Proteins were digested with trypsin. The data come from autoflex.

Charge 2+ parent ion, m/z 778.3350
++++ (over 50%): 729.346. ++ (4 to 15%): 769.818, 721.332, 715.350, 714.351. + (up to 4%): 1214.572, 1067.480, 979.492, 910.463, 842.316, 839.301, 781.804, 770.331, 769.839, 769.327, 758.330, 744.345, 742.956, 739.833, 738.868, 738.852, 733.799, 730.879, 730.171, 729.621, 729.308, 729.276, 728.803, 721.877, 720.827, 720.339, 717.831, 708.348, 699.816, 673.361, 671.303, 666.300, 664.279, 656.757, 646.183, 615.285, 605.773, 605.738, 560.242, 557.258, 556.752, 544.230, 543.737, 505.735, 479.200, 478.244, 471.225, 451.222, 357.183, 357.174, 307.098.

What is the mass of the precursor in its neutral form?
Take the m/z, subtract 1.00728, multiply what remains by 2, and you get 1554.655 Da.

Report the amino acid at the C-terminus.
R (arginine).

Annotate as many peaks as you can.
y4 (479.200) | y7 +PVS(+79.97) (842.316) | y11^2+ (664.279) | y12^2+ +E (728.803) | b3 +VEQ (357.174) | b4 +N (471.225) | b6 +SR (714.351) | b8 +PV (910.463) | y7-H3PO4 (744.345) | y11-H3PO4^2+ (615.285) | b9-H3PO4 (979.492) | prec-H3PO4^2+ (729.346) | prec-H2O^2+ (769.327) | prec-NH3^2+ (769.818) | y12^2+ iso1 (729.308)

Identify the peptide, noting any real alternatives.
VEQNSRPVS(+79.97)C(+57.02)SGR (confidence 95%)

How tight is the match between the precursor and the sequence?
From the calculated m/z, 778.3378, an error of -3.6 ppm follows.